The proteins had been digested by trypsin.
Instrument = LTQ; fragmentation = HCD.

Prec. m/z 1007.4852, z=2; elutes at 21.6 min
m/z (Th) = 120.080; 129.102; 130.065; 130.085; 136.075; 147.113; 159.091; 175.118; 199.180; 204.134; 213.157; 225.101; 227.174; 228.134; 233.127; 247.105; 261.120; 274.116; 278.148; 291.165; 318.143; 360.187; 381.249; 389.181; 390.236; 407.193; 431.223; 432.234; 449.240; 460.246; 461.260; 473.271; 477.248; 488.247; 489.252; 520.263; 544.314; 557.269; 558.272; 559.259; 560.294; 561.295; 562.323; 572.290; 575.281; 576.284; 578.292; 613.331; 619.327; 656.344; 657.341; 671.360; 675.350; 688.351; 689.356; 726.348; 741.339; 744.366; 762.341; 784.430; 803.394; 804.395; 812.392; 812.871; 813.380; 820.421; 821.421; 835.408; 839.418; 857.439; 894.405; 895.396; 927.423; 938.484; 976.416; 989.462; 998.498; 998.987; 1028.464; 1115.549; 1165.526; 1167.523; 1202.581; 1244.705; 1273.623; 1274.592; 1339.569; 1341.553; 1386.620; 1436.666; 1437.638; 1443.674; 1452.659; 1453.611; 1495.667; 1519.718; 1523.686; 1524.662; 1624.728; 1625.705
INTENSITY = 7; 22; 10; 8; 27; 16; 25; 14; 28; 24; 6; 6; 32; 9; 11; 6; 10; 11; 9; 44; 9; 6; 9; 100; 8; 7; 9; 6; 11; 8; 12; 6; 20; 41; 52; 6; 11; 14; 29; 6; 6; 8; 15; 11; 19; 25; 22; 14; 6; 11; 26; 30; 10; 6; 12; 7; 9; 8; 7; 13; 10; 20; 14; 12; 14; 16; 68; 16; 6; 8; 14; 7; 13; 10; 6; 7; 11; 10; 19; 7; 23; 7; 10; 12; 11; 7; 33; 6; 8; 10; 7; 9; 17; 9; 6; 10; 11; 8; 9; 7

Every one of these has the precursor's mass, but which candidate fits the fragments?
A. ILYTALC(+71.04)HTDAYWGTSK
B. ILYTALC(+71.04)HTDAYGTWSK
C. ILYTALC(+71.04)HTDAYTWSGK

C, that is, ILYTALC(+71.04)HTDAYTWSGK.

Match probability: 90%
Peak identities: 129.102 [y1-H2O]; 130.085 [y1-NH3]; 136.075 [imm(Y)]; 147.113 [y1]; 159.091 [imm(W)]; 199.180 [a2]; 204.134 [y2]; 227.174 [b2]; 291.165 [y3]; 390.236 [b3]; 449.240 [int(LYTA)]; 473.271 [b4-H2O]; 477.248 [y4]; 544.314 [b5-H2O]; 562.323 [b5]; 578.292 [y5]; 762.341 [y13(2+)]; 812.392 [y7]; 812.871 [y14(2+)]; 813.380 [y14(2+) isotope]; 894.405 [y15(2+)]; 927.423 [y8]; 1028.464 [y9]; 1165.526 [y10]; 1202.581 [b10]; 1273.623 [b11]; 1339.569 [y11]; 1452.659 [y12]; 1519.718 [b13-H2O]; 1523.686 [y13]; 1624.728 [y14]